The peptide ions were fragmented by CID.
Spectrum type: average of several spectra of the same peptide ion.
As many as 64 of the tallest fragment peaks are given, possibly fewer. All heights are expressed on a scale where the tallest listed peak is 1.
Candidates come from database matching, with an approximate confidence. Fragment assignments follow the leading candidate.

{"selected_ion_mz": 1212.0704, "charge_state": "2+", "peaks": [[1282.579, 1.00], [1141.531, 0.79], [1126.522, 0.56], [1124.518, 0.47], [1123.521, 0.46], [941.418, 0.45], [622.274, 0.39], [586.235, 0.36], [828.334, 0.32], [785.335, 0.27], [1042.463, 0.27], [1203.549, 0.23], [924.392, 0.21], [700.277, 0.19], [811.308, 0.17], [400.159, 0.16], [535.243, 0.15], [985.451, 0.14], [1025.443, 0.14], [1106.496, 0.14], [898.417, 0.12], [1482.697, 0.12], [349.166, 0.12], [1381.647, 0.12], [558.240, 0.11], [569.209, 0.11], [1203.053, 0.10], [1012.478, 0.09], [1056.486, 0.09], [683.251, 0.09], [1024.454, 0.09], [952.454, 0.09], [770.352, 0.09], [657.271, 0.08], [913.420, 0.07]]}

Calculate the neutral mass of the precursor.
Neutral mass: 2422.126 Da; formula: (m/z − 1.00728) × 2.

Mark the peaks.
349.17 (y3 +DSK), 535.24 (y4 +W), 622.27 (y5 +S), 785.34 (y6 +Y), 898.42 (y7 +L), 985.45 (y8 +S), 1056.49 (y9 +A), 1282.58 (y11 +PE), 1381.65 (y12 +V), 1482.70 (y13 +T), 1012.48 (y17 2+), 1126.52 (y19 2+ +PM), 400.16 (b4), 586.24 (b5 +W), 700.28 (b6 +N), 828.33 (b7 +Q), 941.42 (b8 +L), 1042.46 (b9 +T), 1141.53 (b10 +V), 569.21 (b5-NH3), 683.25 (b6-NH3), 811.31 (b7-NH3), 924.39 (b8-NH3), 1024.45 (b9-H2O), 1025.44 (b9-NH3), 1123.52 (b10-H2O), 558.24 (a5), 913.42 (a8), 1203.05 (precursor-H2O 2+), 1203.55 (precursor-NH3 2+), 657.27 (int(PMWNQ)), 770.35 (int(PMWNQL)), 1124.52 (b10-H2O 13C)

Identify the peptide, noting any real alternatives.
GNPMWNQLTVPEASLYSWDSK (prob. 99%)

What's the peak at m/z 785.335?
That's y6 at m/z 785.335, in other words the last 6 residues (YSWDSK), charge 1+.